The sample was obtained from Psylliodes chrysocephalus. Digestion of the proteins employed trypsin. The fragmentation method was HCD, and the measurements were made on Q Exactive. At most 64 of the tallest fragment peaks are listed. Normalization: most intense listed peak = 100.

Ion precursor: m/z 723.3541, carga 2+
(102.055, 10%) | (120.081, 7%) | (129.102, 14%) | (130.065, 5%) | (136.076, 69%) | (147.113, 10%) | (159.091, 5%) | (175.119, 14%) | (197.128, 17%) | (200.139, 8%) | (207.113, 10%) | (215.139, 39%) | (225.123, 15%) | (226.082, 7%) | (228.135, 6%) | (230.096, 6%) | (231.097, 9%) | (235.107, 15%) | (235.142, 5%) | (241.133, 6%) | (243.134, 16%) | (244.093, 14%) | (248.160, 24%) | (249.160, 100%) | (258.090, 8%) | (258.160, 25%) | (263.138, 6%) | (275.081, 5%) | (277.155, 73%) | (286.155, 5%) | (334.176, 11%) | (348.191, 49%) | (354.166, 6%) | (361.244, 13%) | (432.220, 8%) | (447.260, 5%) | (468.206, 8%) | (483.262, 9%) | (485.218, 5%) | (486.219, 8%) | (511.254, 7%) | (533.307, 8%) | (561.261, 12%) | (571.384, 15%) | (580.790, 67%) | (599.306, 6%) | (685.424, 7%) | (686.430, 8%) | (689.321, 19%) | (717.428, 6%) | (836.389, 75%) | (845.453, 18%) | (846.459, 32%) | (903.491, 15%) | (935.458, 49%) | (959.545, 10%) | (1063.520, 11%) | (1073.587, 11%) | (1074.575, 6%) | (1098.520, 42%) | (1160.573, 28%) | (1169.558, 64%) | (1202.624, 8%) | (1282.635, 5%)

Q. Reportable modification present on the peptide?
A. None.

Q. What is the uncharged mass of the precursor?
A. Multiplying (m/z − 1.00728) by 2 gives a neutral mass of 1444.694 Da.

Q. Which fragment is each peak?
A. 175.119 -> y_1 +R, 432.220 -> y_3 +QE, 561.261 -> y_4 +E, 689.321 -> y_5 +Q, 836.389 -> y_6 +F, 935.458 -> y_7 +V, 1098.520 -> y_8 +Y, 1169.558 -> y_9 +A, 1282.635 -> y_10 +L, 277.155 -> b_2 +YL, 348.191 -> b_3 +A, 511.254 -> b_4 +Y, 249.160 -> a_2, 483.262 -> a_4, 207.113 -> AY-CO internal, 235.107 -> AY internal, 235.142 -> YV-CO internal, 263.138 -> YV internal, 334.176 -> AYV internal, 447.260 -> LAYV internal, 102.055 -> Imm-E, 120.081 -> Imm-F, 136.076 -> Imm-Y

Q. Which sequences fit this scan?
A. YLAYVFQEQER, near certain
Probably co-isolated: ELENIC(+57.02)NPIITK, 2+, precursor 722.38. Ions: 147.113 -> y_1, 243.134 -> b_2, 248.160 -> y_2, 361.244 -> y_3, 486.219 -> b_4, 571.384 -> y_5, 599.306 -> b_5, 685.424 -> y_6, 845.453 -> y_7